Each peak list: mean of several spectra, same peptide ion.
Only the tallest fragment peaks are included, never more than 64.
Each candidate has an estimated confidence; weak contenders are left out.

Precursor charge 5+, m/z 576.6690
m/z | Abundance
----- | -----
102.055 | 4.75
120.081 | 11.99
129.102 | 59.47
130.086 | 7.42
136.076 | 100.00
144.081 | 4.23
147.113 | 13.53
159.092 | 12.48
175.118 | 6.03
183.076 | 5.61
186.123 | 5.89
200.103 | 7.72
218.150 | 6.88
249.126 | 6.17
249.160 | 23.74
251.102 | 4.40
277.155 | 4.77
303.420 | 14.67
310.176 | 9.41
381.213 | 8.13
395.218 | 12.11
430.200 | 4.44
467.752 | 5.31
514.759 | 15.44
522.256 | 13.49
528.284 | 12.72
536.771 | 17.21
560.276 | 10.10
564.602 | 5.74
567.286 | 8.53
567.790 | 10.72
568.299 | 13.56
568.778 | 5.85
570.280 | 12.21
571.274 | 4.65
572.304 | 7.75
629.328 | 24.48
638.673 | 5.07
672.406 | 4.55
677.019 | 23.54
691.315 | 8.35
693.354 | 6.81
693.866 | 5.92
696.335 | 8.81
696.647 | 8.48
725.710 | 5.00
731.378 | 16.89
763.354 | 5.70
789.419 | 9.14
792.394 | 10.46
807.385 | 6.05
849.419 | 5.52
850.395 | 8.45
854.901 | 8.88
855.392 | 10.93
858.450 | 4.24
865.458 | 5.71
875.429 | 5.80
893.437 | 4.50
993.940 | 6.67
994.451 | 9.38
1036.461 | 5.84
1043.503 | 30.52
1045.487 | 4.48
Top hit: KGHSSAQYSGEIKGYDYDTYTFYAK (0.99)
Formula: C131H183N31O43; Intensity explained: 46%
Matched peaks: imm Y (136.076), y1-18 (129.102), y5 (629.328), y1 (147.113), y4 (528.284), imm F (120.081), b16^2 M+1 (855.392), y6 (792.394), b18^2 M+1 (994.451), b16^2 (854.901), b7 (696.335), b19^3 (696.647), y3 (381.213), y1-17 (130.086), y2 (218.150), b18^2 (993.940), b5^2 (249.126), b2 (186.123), y7-18 (875.429), imm E (102.055), y7 (893.437), b8^2 (430.200)

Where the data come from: Organism(s): Escherichia coli. Fragmented using HCD.